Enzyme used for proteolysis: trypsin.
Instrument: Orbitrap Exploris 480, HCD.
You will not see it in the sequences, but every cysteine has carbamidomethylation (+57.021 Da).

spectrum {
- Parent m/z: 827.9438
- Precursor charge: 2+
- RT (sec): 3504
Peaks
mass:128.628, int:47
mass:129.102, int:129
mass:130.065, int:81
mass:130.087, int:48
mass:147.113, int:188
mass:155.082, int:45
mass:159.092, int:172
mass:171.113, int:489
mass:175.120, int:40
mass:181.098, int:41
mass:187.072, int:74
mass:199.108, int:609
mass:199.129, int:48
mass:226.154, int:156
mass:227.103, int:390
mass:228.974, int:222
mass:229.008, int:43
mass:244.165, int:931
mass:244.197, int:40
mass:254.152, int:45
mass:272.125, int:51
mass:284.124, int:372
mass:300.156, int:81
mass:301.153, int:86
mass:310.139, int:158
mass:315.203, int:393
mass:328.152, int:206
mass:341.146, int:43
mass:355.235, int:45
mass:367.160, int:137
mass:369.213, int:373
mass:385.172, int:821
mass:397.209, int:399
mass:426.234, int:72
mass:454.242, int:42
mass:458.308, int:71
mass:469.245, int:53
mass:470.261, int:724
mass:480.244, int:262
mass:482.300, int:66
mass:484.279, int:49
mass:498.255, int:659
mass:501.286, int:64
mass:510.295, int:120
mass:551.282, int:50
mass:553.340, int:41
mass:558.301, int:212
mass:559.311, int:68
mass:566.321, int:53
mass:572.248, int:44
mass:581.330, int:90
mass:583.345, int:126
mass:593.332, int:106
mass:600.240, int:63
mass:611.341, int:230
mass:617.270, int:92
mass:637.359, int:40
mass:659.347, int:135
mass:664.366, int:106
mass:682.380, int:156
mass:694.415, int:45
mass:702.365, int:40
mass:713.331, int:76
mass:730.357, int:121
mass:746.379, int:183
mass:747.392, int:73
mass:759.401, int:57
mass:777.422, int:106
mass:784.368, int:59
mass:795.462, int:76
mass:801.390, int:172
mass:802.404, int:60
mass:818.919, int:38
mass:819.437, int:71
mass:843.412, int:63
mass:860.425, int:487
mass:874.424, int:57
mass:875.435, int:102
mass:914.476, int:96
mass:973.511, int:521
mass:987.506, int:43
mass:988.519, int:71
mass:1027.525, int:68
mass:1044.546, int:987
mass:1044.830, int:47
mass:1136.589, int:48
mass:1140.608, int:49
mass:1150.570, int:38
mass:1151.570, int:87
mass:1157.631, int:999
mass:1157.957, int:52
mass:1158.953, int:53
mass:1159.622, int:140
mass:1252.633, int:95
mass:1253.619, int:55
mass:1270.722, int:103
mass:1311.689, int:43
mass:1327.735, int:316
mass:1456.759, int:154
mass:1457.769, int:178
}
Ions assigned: 1157.631 y11, 1044.546 y10, 244.165 y2, 385.172 b4, 470.261 a5, 498.255 b5, 199.108 b2, 973.511 y9, 171.113 a2, 860.425 y8, 397.209 int PEGI, 315.203 y3, 227.103 int PE, 284.124 int PEG, 1327.735 y13, 480.244 b5-H2O, 611.341 b6, 558.301 y5, 328.152 b3, 147.113 y1, 746.379 y7, 159.092 Imm-W, 310.139 b3-H2O, 682.380 b7, 226.154 y2-H2O, 367.160 b4-H2O, 659.347 y6, 129.102 y1-H2O, 583.345 a6, 510.295 int PEGII, 593.332 b6-H2O, 777.422 y15(2+), 664.366 y13(2+), 1270.722 y12, 581.330 int PEGIIA, 300.156 a3, 795.462 b8, 187.072 int EG, 819.437 p-NH3(2+), 1027.525 y10-NH3, 501.286 y4, 1140.608 y11-NH3, 130.087 y1-NH3, 1136.589 b12-H2O, 355.235 int GIIA, 181.098 b2-H2O
Candidate peptides:
#1 TPEGIIAINSTGWAPK [confident]
Mods: none
Molecular formula: C75H119N19O23
Theoretical neutral mass: 1653.8726 Da
Explained intensity: 76%
Backbone bonds with an ion: 15 of 15
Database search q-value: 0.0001
Order taken from the database: none